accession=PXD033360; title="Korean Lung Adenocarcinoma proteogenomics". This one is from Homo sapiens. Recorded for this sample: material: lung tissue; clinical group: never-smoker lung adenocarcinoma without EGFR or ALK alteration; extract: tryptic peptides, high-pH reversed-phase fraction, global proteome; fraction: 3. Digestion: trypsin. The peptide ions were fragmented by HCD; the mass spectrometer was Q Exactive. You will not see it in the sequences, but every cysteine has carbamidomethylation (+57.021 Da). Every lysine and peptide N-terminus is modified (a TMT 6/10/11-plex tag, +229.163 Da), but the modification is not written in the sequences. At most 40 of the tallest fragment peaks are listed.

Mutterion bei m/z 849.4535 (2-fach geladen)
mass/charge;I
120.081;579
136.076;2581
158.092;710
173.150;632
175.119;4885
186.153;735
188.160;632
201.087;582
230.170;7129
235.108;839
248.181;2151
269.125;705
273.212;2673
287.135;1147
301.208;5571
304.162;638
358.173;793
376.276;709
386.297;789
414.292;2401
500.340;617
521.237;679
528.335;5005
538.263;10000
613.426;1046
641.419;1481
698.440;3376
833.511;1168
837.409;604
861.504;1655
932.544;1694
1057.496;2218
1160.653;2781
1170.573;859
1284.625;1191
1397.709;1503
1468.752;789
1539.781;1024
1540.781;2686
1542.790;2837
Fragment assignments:
- y1 +R, 175.119
- y2 +Q[+0.9840], 304.162
- y4 +YA, 538.263
- y7 +ALD, 837.409
- y9 +GY, 1057.496
- y10 +L, 1170.573
- y11 +N, 1284.625
- y12 +L, 1397.709
- b1 +A, 301.208
- b2 +L, 414.292
- b3 +N, 528.335
- b4 +L, 641.419
- b5 +G, 698.440
- b6 +Y, 861.504
- b7 +A, 932.544
- b9 +LD, 1160.653
- y1-NH3, 158.092
- y2-NH3, 287.135
- y3-NH3, 358.173
- y4-NH3, 521.237
- a1, 273.212
- a2, 386.297
- a3, 500.340
- a4, 613.426
- a6, 833.511
- int. AQ[+0.9840], 201.087
- int. YA, 235.108
- Y immonium, 136.076
- cleaved tag, 230.170
Interpretation: ALNLGYALDYAQ[+0.9840]R - near certain
PTMs: deamidation on Q12; Formula: C74[13C]4H121N18[15N]O23; Calculated mass: 1696.8987 Da; Precursor error: -3.7 ppm; Explained intensity: 83%; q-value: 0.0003; Protein: Collagen alpha-3(VI) chain (COL6A3, P12111); Location: 913-925; Protein's organism: Homo sapiens